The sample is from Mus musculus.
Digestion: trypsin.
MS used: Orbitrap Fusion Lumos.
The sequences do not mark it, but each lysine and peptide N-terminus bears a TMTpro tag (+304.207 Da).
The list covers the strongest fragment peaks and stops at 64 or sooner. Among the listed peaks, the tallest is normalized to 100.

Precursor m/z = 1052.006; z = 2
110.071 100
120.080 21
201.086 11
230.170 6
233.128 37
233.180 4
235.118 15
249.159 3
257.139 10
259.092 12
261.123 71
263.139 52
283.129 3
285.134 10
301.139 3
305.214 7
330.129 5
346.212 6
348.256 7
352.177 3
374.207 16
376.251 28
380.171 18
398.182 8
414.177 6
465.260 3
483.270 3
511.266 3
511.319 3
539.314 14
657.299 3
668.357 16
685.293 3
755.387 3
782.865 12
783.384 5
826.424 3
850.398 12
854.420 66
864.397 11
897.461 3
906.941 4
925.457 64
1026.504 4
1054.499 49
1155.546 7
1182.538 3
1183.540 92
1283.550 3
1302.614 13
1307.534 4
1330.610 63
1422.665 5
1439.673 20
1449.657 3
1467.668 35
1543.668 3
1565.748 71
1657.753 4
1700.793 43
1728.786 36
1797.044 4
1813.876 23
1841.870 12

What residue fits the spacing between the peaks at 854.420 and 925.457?
Difference 71.037, in line with alanine (A) (residue mass 71.037).

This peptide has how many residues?
15 residues in total.

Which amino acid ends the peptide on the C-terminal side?
Phenylalanine (F).

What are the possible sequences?
  AYEDAAEEFHPYIPF (prob. 99%)

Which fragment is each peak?
- 110.071: immonium H
- 120.080: immonium F
- 201.086: AE internal
- 233.128: PY-CO internal
- 235.118: HP internal
- 257.139: FH-CO internal
- 259.092: EE internal
- 261.123: PY internal
- 263.139: y_2
- 285.134: FH internal
- 305.214: intact tag
- 330.129: AEE internal
- 348.256: a_1
- 374.207: PYI internal
- 376.251: b_1
- 398.182: HPY internal
- 414.177: EFH internal
- 511.266: HPYI internal
- 511.319: a_2
- 539.314: b_2
- 668.357: b_3
- 755.387: a_4
- 782.865: b_11++
- 783.384: b_4
- 826.424: a_5
- 854.420: b_5
- 864.397: b_12++
- 897.461: a_6
- 925.457: b_6
- 1026.504: a_7
- 1054.499: b_7
- 1155.546: a_8
- 1183.540: b_8
- 1302.614: y_11-H2O
- 1330.610: b_9
- 1439.673: a_10
- 1449.657: b_10-H2O
- 1467.668: b_10

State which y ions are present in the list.
y2.

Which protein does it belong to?
Calsequestrin-1 (Casq1, O09165), residues 196 to 210.

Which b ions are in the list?
b1, b2, b3, b4, b5, b6, b7, b8, b9, b10, b11 and b12.